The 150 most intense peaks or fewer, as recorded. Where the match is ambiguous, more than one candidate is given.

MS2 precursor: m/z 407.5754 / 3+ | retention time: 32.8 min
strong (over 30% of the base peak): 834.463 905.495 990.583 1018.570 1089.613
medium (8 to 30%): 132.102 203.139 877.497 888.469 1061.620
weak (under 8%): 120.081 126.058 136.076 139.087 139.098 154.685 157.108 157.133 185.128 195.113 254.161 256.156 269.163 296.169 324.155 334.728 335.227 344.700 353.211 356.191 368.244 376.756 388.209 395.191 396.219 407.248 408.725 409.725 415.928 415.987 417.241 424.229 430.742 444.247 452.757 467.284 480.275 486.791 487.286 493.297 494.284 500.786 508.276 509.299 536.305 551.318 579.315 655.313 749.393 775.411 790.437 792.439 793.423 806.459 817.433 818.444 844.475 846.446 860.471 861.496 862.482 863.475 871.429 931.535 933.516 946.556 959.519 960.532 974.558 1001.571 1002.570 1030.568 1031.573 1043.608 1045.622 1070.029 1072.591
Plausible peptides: {"RPRTPPEAIAL": "90%"}
Elemental formula: C54H93N17O15
Calculated mass: 1219.7037 Da
Explained intensity: 92%
Backbone bonds with an ion: 7 of 10
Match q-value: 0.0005
Protein match: Glycogen synthase kinase-3 beta (GSK3B, P49841)
Location: 306-316
Protein's organism: Homo sapiens
Observed mass: 1219.704 Da
Order not fixed by the main ion series: R1-P2, R3-T4
Matched peaks:
ion	m/z
y1	132.102
y2	203.139
b2	254.161
b4^2	256.156
b6^2	353.211
b7	834.463
b8	905.495
b9	1018.570
b10	1089.613
y2-H2O	185.128
b4-H2O	493.297
b4-NH3	494.284
b5-NH3^2	296.169
b6-NH3^2	344.700
b7-NH3	817.433
b8-NH3	888.469
b8-H2O^2	444.247
b9-H2O^2	500.786
b10-NH3	1072.591
b10-H2O^2	536.305
a7	806.459
a8	877.497
a9	990.583
a10	1061.620
internal-PP	195.113
internal-PPE	324.155
internal-PPEA	395.191
internal-PPEAI	508.276
internal-PPEAIA	579.315

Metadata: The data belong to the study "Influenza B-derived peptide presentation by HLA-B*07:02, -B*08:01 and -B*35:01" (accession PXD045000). Source organism: Homo sapiens. The sample: strain: C1R.B*07:02; material: B-lymphoblastoid cells; genotype: transfected with HLA-B*07:02; treatment: uninfected; extract: HLA class I peptides immunopurified with W6/32 antibody; fraction: pool 7. No protease was added before measurement. Instrument: Q Exactive.